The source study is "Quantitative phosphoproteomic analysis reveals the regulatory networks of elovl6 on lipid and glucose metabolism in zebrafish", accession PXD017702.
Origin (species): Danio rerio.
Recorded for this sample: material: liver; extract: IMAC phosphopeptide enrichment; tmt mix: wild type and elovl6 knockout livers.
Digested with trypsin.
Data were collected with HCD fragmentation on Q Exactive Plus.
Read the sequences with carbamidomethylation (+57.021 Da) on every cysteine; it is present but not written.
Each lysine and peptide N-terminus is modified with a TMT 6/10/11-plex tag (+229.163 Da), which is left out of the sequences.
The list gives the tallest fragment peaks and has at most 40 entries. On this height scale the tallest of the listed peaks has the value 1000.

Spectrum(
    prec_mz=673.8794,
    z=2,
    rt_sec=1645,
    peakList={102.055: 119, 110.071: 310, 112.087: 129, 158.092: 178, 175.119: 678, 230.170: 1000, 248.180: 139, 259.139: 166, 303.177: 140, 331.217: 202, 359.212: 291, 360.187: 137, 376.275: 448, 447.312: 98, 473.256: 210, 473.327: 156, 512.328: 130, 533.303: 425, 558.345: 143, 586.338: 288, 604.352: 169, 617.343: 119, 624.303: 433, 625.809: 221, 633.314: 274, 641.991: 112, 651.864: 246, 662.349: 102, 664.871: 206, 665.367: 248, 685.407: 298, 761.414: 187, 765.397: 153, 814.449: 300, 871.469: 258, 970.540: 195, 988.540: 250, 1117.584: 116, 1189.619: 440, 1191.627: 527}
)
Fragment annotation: E immonium at 102.055, R-NH3 immonium at 112.087, y1-NH3 at 158.092, y1 at 175.119, cleaved tag at 230.170, y2-NH3 at 259.139, a1 at 331.217, b1 at 359.212, y3-NH3 at 360.187, b2 at 473.256, y5 at 533.303, a3 at 558.345, b3 at 586.338, y6 at 662.349, p-H2O++ at 664.871, p-NH3++ at 665.367, b4 at 685.407, y7 at 761.414, b5 at 814.449, b6 at 871.469, b7 at 970.540, y9 at 988.540
Top candidate: ENIVEGVTTR (0.99)
PTMs: only the fixed ones
Elemental formula: C54[13C]4H100N15[15N]O20
Calculated monoisotopic mass: 1345.7404 Da
Mass error: +2.8 ppm
Backbone bonds with an ion: 8 of 9
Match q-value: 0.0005
Taxon: Danio rerio
Measured neutral mass: 1345.744 Da